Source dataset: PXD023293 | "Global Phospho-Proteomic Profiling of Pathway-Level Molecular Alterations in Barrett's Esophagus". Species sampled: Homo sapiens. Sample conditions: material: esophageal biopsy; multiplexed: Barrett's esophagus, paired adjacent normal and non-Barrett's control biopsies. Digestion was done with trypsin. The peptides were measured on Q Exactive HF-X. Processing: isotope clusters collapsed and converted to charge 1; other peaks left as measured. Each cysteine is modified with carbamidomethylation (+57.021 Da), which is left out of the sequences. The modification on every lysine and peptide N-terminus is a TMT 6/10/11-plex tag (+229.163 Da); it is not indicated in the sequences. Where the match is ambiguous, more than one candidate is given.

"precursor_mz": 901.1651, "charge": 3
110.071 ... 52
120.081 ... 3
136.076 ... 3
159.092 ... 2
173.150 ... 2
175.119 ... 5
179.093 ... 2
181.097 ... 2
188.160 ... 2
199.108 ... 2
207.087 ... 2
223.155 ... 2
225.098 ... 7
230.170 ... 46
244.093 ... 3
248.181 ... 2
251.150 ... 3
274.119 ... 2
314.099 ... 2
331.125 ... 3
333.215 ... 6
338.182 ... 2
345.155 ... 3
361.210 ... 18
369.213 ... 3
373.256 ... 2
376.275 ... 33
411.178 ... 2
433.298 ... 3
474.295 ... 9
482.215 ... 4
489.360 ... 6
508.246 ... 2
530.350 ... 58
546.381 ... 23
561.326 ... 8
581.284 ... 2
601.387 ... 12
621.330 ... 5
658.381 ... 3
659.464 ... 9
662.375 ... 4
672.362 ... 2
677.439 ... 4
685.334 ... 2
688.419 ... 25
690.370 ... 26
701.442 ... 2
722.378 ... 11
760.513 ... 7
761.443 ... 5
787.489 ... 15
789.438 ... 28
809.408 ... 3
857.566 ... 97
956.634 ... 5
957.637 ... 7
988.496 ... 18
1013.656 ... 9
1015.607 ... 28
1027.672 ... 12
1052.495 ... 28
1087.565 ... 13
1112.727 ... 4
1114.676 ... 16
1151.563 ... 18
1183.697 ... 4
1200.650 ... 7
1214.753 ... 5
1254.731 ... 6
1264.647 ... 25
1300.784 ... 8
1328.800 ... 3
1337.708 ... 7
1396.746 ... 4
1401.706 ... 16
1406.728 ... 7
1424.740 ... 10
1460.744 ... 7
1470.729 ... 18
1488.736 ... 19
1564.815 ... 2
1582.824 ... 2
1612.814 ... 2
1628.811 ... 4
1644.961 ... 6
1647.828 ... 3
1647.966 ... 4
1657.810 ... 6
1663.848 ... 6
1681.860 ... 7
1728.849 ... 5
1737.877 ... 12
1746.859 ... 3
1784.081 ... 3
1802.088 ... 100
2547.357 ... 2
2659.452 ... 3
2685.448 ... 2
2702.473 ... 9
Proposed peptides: {"MM(+15.99)ITSQDVLHSWAVPTLGLK": "95%"}
Molecular formula: C116[13C]8H203N27[15N]2O33S2
Backbone bonds with an ion: 18 of 19
Protein: Cytochrome c oxidase subunit 2 (MT-CO2, P00403)
Neutral mass: 2700.473 Da
Order taken from the database: Q6-D7
Fragment ions: imm(H) at 110.071, imm(W) at 159.092, internal PT-H2O at 181.097, internal PT at 199.108, internal HS-H2O at 207.087, internal LH-CO at 223.155, internal HS at 225.098, intact tag at 230.170, internal QD at 244.093, internal LH at 251.150, internal SW at 274.119, internal SQD at 331.125, a1 at 333.215, internal LHS at 338.182, internal SWA at 345.155, b1 at 361.210, internal AVPT at 369.213, y1 at 376.275, internal HSW at 411.178, internal HSWA at 482.215, y2 at 489.360, b2 at 508.246, y3 at 546.381, b3 at 621.330, b4-CH4SO at 658.381, y4 at 659.464, b4 at 722.378, y5 at 760.513, b5 at 809.408, y6 at 857.566, y7 at 956.634, b7-CH4SO at 988.496, y8 at 1027.672, b7 at 1052.495, b8-CH4SO at 1087.565, b8 at 1151.563, b9-CH4SO at 1200.650, b9 at 1264.647, y10 at 1300.784, b10-CH4SO at 1337.708, b10 at 1401.706, b11-CH4SO at 1424.740, a11 at 1460.744, b11-H2O at 1470.729, b11 at 1488.736, b13-CH4SO at 1681.860